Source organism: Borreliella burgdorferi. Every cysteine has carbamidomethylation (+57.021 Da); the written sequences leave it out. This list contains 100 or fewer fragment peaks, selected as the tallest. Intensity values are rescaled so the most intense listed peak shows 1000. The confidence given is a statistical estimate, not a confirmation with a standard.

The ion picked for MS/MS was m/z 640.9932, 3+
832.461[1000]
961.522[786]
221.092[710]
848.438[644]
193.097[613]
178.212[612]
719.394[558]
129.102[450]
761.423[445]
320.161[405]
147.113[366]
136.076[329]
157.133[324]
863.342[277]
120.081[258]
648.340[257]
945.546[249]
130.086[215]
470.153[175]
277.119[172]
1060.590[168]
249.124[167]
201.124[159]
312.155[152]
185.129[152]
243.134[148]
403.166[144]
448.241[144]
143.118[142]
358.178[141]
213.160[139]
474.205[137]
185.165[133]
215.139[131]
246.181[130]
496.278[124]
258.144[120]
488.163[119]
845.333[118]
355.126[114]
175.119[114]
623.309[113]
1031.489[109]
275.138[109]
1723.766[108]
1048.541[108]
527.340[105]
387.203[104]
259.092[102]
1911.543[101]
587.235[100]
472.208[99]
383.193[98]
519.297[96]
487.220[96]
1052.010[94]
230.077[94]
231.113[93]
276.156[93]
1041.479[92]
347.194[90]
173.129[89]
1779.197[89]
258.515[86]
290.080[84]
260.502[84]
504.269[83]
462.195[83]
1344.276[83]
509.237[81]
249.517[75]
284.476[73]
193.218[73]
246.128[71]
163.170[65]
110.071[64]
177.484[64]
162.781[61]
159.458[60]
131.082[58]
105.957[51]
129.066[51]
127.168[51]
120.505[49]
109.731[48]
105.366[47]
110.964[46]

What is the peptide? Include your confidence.
- EFVEENDLIALECIVK (confident)

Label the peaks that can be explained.
120.081 [imm(F)], 129.102 [y1-H2O], 130.086 [y1-NH3], 147.113 [y1], 246.181 [y2], 249.124 [a2], 277.119 [b2], 358.178 [b3-H2O], 403.166 [int. LEC], 472.208 [int. VEEN], 474.205 [int. ALEC], 487.220 [b4-H2O], 488.163 [int. EEND], 519.297 [y4], 648.340 [y5], 761.423 [y6], 832.461 [y7], 845.333 [b7-H2O], 863.342 [b7], 945.546 [y8]

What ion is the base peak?
m/z 832.461 is assigned as y7, that is, the last 7 residues (ALECIVK), charge 1+.

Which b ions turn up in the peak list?
b2 and b7.